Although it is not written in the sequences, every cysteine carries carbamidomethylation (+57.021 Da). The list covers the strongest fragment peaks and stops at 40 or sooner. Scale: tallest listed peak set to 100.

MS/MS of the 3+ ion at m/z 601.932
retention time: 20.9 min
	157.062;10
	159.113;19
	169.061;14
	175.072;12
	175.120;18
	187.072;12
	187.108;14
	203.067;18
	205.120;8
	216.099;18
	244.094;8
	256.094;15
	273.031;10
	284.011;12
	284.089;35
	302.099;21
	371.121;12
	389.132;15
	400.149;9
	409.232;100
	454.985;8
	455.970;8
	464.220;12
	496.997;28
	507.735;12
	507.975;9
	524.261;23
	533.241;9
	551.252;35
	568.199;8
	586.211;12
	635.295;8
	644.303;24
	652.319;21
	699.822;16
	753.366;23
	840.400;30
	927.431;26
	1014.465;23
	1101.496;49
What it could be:
#1 [+42.0106]-GSDSQSVSSSSTQDPHR: secure
Chemical formula: C69H110N24O33 | Calculated mass: 1802.7667 Da | Share of listed intensity explained: 85% | From protein: Beta-galactoside alpha-2,6-sialyltransferase 1 (ST6GAL1, P15907) | Taxon: Homo sapiens | Order not fixed by the main ion series: G1-S2, S6-V7, P15-H16
Annotation: internal SS-18 (157.06), internal SV-28 (159.11), b2-18 (169.06), internal SS (175.07), y1 (175.12), b2 (187.07), internal SV (187.11), internal SD (203.07), y3^2 (205.12), internal SQ (216.10), internal QD (244.09), b3-18 (284.09), b3 (302.10), b4-18 (371.12), b4 (389.13), y3 (409.23), y8^2 (464.22), y9^2 (507.74), y4 (524.26), y10^2 (551.25), b6-18 (586.21), y5-17 (635.30), y12^2 (644.30), y5 (652.32), y13-17^2 (699.82), y6 (753.37), y7 (840.40), y8 (927.43), y9 (1014.47), y10 (1101.50)

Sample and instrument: Organism: Homo sapiens. Peptides were fragmented with HCD.